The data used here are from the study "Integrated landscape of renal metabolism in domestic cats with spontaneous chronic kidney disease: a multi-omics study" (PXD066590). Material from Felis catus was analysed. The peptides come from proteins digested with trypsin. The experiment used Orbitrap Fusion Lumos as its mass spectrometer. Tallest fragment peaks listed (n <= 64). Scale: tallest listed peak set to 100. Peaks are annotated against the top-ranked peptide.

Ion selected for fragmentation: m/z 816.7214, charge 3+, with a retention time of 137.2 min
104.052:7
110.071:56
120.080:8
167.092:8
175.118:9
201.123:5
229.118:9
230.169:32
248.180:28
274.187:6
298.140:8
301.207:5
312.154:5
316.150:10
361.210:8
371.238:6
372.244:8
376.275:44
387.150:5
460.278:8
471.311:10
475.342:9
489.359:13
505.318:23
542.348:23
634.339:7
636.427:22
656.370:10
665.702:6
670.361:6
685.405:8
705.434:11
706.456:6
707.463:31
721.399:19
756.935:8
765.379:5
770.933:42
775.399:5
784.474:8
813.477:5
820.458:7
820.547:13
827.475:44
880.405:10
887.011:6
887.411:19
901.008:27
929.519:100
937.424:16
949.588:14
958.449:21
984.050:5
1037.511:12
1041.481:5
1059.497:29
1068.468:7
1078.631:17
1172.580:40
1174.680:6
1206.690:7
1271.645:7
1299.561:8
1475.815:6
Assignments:
- 376.275: y1 +K[TMT6plex]
- 505.318: y2 +E
- 705.434: y4 +SI
- 820.458: y5 +D
- 1037.511: y7 +GC[Carbamidomethyl]
- 634.339: b3 +[TMT6plex]-QEF
- 765.379: b4 +M
- 880.405: b5 +D
- 937.424: b6 +G
- 1068.468: b7 +M
- 104.052: imm M
- 120.080: imm F
- 230.169: intact tag
Putative peptide: [TMT6plex]-QEFMDGMTELGC[Carbamidomethyl]DSIEK[TMT6plex]
Match confidence: confident
Could also be: none
Molecular formula: C97[13C]8H168N22[15N]2O36S3 | Theoretical neutral mass: 2447.1424 Da | Mass error: -0.0 ppm | Bonds covered: 10 of 16 | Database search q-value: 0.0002 | Protein match: DCN1-like protein (DCUN1D1, A0ABI7YZC9) | Residues: 122-138 | Taxon: Felis catus | Order not shown by the fragments: Q1-F3, T8-L10, G11-C12, S14-I15